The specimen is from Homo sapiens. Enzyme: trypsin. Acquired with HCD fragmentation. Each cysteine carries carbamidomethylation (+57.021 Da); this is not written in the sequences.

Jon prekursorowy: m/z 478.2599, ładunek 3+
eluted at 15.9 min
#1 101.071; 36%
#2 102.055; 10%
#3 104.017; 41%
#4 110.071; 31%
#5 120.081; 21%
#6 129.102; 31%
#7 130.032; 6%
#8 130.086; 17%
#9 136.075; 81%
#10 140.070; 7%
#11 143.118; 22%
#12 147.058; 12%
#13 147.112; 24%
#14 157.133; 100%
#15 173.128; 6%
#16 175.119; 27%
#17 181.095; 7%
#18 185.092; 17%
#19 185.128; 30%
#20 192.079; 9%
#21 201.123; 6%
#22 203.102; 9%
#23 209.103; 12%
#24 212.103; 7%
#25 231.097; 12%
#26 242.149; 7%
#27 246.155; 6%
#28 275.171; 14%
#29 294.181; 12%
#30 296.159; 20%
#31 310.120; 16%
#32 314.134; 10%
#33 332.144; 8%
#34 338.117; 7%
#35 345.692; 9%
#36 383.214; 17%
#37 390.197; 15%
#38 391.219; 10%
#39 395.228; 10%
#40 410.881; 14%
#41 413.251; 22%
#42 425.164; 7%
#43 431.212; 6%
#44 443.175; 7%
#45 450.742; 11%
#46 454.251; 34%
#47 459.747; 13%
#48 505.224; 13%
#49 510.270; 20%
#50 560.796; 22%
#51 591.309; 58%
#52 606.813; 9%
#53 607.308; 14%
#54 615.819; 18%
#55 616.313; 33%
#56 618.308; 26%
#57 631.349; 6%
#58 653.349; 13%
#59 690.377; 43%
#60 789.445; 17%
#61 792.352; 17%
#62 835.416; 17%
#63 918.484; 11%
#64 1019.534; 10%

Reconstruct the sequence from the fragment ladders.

Taking the precursor at m/z 478.2599 with its charge of 3+, we get a neutral mass of 1431.758 Da.

Beginning at water plus a proton (19.018), read the y ions from the C-terminus:
y1 175.119: +156.101 = R
y2 246.155: +71.036 = A
y3 383.214: +137.059 = H
y4 454.251: +71.037 = A
y5 591.309: +137.058 = H
y6 690.377: +99.068 = V
y7 789.445: +99.068 = V
y8 918.484: +129.039 = E
y9 1019.534: +101.050 = T
Delta (MH+ - last y): 413.23 = an open gap

Together the steps give [413.23 Da]TEVVHAHAR, with each open stretch written as its mass.

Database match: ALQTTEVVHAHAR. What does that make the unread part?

413.23 = ALQT (calculated 413.227)
The peptide's calculated mass is 1431.758 Da.

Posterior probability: 0.99
Annotated peaks: 157.13 is a2 | 591.31 is y5 | 690.38 is y6 | 101.07 is imm. Q | 454.25 is y4 | 616.31 is y11-NH3^2 | 110.07 is imm. H | 185.13 is b2 | 175.12 is y1 | 560.80 is y10^2 | 510.27 is y9^2 | 296.16 is y5^2 | 615.82 is y11-H2O^2 | 383.21 is y3 | 789.45 is y7 | 185.09 is int(TT-H2O) | 459.75 is y8^2 | 209.10 is int(HA) | 231.10 is int(TE) | 918.48 is y8 | 450.74 is y8-H2O^2 | 102.06 is imm. E | 395.23 is y7^2 | 1019.53 is y9 | 314.13 is int(TTE-H2O) | 203.10 is int(TT) | 345.69 is y6^2 | 332.14 is int(TTE) | 242.15 is int(LQ) | 246.16 is y2 | 431.21 is int(TTEV)